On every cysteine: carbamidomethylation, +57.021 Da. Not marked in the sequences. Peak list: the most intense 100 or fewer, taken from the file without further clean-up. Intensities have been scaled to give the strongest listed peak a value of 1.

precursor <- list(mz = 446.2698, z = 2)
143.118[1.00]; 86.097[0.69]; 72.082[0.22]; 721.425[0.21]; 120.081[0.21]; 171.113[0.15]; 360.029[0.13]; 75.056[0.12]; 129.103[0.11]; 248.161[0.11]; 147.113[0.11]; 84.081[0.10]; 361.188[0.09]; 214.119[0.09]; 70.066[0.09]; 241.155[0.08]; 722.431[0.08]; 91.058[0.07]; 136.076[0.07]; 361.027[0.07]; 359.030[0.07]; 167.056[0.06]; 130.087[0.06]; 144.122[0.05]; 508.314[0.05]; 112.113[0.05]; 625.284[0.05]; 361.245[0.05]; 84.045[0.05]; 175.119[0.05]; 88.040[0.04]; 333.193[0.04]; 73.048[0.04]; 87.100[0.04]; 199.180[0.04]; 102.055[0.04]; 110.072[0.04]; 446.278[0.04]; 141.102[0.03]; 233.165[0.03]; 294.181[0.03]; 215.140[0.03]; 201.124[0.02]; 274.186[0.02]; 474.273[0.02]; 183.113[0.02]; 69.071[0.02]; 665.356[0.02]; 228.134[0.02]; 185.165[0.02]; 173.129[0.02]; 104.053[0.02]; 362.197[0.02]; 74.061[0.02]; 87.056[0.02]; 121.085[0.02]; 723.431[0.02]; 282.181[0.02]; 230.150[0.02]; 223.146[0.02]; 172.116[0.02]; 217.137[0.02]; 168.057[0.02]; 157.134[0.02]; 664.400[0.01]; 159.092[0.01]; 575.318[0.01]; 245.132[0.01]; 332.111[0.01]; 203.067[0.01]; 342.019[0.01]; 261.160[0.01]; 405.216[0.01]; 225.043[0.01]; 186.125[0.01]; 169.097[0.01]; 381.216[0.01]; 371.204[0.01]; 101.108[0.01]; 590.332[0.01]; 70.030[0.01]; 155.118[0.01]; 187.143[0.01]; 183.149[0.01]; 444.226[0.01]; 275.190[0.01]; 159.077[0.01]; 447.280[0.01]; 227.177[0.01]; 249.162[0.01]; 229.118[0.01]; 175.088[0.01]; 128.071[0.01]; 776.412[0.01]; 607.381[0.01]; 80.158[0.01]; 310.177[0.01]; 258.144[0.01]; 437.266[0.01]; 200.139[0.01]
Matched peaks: Imm-V = 72.082, Imm-T = 74.061, Imm-K-NH3 = 84.081, Imm-L/I = 86.097, Imm-L/I+i = 87.100, Imm-K = 101.108, Imm-F = 120.081, Imm-F+i = 121.085, y1-H2O = 129.103, y1-NH3 = 130.087, a2 = 143.118, a2+i = 144.122, y1 = 147.113, b2 = 171.113, b2+i = 172.116, int IT-CO = 187.143, a3 = 200.139, int GGV = 214.119, int IT = 215.140, b3 = 228.134, y2-H2O = 230.150, int FI-CO = 233.165, y2 = 248.161, y2+i = 249.162, int FI = 261.160, int GGVF = 361.188, y3 = 361.245, precursor-H2O²⁺ = 437.266, y4 = 508.314, y5 = 607.381, y6 = 664.400, y7 = 721.425, y7+i = 722.431, y7+2i = 723.431
Interpretation: GIGGVFITK
Probability: 0.99
Modifications: none
Chemical formula: C42H70N10O11
Bonds covered: 7 of 8
Measured neutral mass: 890.525 Da
Order not fixed by the main ion series: G1-I2

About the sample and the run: Digestion of the proteins employed trypsin. Fragmentation was done with HCD.